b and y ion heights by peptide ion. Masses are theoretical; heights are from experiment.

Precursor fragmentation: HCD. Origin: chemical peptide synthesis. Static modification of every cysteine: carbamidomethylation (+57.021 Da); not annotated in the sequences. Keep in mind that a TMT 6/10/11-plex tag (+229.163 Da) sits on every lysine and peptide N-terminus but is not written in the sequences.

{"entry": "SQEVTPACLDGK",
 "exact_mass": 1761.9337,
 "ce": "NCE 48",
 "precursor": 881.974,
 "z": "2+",
 "mz": [989.529, 892.476, 821.439, 774.419, 673.372, 661.408, 574.303, 548.324, 445.261, 433.297, 376.276, 317.202],
 "i": [30, 10, 30, 80, 200, 40, 999, 90, 559, 639, 120, 539],
 "ion": ["y7", "y6", "y5", "b5", "b4", "y4", "b3", "y3", "b2", "y2", "y1", "b1"]}

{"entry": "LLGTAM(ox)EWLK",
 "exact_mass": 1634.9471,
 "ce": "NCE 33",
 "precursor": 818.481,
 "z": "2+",
 "mz": [804.482, 685.445, 675.439, 614.407, 513.360, 489.360, 456.338, 376.276, 343.254],
 "i": [125, 250, 375, 250, 250, 375, 624, 874, 999],
 "ion": ["y4", "b5", "y3", "b4", "b3", "y2", "b2", "y1", "b1"]}

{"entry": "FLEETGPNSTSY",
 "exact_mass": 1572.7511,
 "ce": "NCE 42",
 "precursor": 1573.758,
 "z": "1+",
 "mz": [1117.573, 906.477, 849.456, 748.408, 619.365, 490.323, 377.239, 182.081],
 "i": [20, 50, 70, 350, 639, 500, 999, 10],
 "ion": ["b8", "b6", "b5", "b4", "b3", "b2", "b1", "y1"]}

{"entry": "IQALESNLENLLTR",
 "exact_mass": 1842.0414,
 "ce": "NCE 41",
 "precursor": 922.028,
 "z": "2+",
 "mz": [1500.802, 1454.805, 1372.743, 1341.721, 1301.706, 1227.678, 1188.622, 1098.636, 1059.579, 985.552, 972.547, 871.509, 858.504, 784.477, 745.420, 655.434, 616.378, 542.350, 502.335, 471.313, 389.251, 343.254, 276.167, 175.119],
 "i": [190, 20, 190, 80, 150, 100, 170, 100, 330, 420, 80, 200, 100, 460, 90, 480, 480, 759, 150, 999, 130, 899, 160, 639],
 "ion": ["y13", "b11", "y12", "b10", "y11", "b9", "y10", "b8", "y9", "b7", "y8", "b6", "y7", "b5", "y6", "b4", "y5", "b3", "y4", "b2", "y3", "b1", "y2", "y1"]}

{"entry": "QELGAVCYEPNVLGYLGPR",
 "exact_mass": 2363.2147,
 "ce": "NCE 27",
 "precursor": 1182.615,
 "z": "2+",
 "mz": [1764.874, 1707.852, 1636.815, 1537.747, 1377.716, 1279.619, 1214.653, 1150.576, 1085.610, 987.513, 874.515, 827.482, 775.446, 728.414, 662.362, 657.377, 600.355, 487.271, 442.277, 358.229, 329.193, 272.172, 175.119],
 "i": [130, 70, 130, 320, 130, 579, 230, 270, 969, 300, 60, 999, 230, 869, 270, 360, 929, 839, 120, 709, 310, 130, 50],
 "ion": ["y16", "y15", "y14", "y13", "y12", "b9", "y11", "b8", "y10", "b7", "y8", "b6", "y7", "b5", "y6", "b4", "b3", "b2", "y4", "b1", "y3", "y2", "y1"]}

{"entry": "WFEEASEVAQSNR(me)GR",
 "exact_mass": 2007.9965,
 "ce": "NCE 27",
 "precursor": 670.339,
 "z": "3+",
 "mz": [1108.515, 917.950, 892.440, 889.439, 821.403, 797.384, 723.850, 692.361, 659.329, 594.808, 563.318, 559.289, 451.252, 416.250, 401.718, 366.199, 232.140, 201.632, 175.119],
 "i": [420, 220, 210, 100, 310, 549, 180, 310, 639, 729, 100, 90, 999, 440, 110, 100, 130, 70, 200],
 "ion": ["b7", "b14 2+", "b5", "b13 2+", "b4", "y14 2+", "y13 2+", "b3", "y12 2+", "y11 2+", "b2", "y10 2+", "y8 2+", "b1", "y7 2+", "y6 2+", "y2", "y3 2+", "y1"]}

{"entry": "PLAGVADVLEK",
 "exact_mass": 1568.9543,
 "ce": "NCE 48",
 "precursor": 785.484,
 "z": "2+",
 "mz": [1130.662, 1065.651, 1059.625, 1002.603, 952.567, 903.535, 853.498, 832.498, 738.471, 717.471, 667.434, 618.402, 568.366, 511.344, 505.318, 440.307, 376.276, 327.223],
 "i": [10, 10, 30, 20, 50, 60, 500, 50, 100, 160, 250, 190, 729, 589, 290, 999, 699, 170],
 "ion": ["y9", "b9", "y8", "y7", "b8", "y6", "b7", "y5", "b6", "y4", "b5", "y3", "b4", "b3", "y2", "b2", "y1", "b1"]}

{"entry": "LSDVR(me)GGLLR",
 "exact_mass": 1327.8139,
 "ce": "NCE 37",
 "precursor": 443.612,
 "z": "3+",
 "mz": [644.382, 577.858, 545.313, 521.316, 515.330, 493.791, 464.774, 458.309, 430.286, 392.761, 343.254, 288.203, 175.119],
 "i": [20, 30, 529, 60, 210, 10, 40, 20, 60, 999, 50, 10, 190],
 "ion": ["b4", "b9 2+", "b3", "b8 2+", "y5", "y9 2+", "b7 2+", "y4", "b2", "y7 2+", "b1", "y2", "y1"]}

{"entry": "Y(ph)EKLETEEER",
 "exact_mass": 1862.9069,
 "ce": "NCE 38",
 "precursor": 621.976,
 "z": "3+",
 "mz": [905.421, 845.405, 780.884, 716.362, 696.364, 663.294, 651.841, 631.843, 602.242, 601.317, 562.247, 536.796, 480.254, 473.200, 433.204, 304.162, 175.119],
 "i": [50, 450, 599, 370, 110, 220, 50, 160, 70, 430, 70, 170, 110, 80, 160, 819, 999],
 "ion": ["y7", "b9 2+", "b8 2+", "b7 2+", "y9 2+", "y5", "b6 2+", "y8 2+", "b2", "b5 2+", "y4", "b4 2+", "b3 2+", "b1", "y3", "y2", "y1"]}

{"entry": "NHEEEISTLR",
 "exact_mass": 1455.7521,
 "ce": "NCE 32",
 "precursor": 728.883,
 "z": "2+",
 "mz": [1282.648, 1169.564, 1113.553, 1068.516, 981.484, 976.495, 868.400, 847.452, 739.357, 718.409, 610.315, 589.367, 534.762, 491.246, 481.272, 476.283, 434.704, 389.251, 344.213, 288.203, 175.119],
 "i": [320, 170, 609, 170, 370, 500, 659, 470, 390, 360, 330, 440, 120, 370, 350, 140, 619, 80, 689, 110, 999],
 "ion": ["b9", "b8", "y9", "b7", "b6", "y8", "b5", "y7", "b4", "y6", "b3", "y5", "b7 2+", "b6 2+", "b2", "y4", "b5 2+", "y3", "b1", "y2", "y1"]}